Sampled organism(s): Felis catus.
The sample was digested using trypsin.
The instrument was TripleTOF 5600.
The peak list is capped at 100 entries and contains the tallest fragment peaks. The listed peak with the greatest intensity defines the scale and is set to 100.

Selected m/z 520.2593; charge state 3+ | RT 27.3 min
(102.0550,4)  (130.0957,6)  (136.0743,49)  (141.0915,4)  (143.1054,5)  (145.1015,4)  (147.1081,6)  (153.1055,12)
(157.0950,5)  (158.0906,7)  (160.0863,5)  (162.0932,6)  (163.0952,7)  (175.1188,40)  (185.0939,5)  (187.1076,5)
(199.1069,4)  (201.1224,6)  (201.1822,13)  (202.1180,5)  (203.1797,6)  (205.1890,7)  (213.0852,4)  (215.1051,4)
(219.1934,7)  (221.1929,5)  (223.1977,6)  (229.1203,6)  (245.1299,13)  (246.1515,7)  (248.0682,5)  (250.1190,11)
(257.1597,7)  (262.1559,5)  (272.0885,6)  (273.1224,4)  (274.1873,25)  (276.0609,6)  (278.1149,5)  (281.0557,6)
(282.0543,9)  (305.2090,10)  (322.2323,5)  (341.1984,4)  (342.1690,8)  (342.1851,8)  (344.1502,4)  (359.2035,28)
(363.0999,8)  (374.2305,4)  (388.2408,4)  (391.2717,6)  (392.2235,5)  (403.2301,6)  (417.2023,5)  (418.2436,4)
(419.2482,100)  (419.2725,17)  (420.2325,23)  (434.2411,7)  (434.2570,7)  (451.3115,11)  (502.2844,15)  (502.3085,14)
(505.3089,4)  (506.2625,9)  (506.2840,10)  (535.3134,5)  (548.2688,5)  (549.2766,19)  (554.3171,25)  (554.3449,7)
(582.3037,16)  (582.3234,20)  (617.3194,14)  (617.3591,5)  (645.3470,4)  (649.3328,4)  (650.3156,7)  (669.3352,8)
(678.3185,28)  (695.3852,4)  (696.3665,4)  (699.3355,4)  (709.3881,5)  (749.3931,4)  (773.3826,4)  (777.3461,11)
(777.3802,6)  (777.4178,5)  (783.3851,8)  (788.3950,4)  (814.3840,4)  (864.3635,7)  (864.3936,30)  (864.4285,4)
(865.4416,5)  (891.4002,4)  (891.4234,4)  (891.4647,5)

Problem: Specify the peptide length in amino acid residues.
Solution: A total of 10 residues.

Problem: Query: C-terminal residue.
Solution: The residue is arginine (R).

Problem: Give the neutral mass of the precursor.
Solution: Multiplying (m/z − 1.00728) by 3 gives a neutral mass of 1557.756 Da.

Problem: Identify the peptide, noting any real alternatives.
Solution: [+304.2054]-NYLSC[+57.0215]DVEVR [very high]

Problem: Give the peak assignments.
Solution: y1 175.1188, y2 274.1873, y3 403.2301, y3 2+ 202.1180, y5 617.3194, y6 777.3461, y7 864.3936, b1 419.2482, b2 582.3234, y1-NH3 158.0906, y2-NH3 257.1597, a2 554.3171, Imm-E 102.0550, Imm-Y 136.0743

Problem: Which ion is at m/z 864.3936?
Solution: The peak at m/z 864.3936 is the ion y7, which here means the last 7 residues (SCDVEVR), charge 1+.

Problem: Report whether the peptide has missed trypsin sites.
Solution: Missed sites: 0.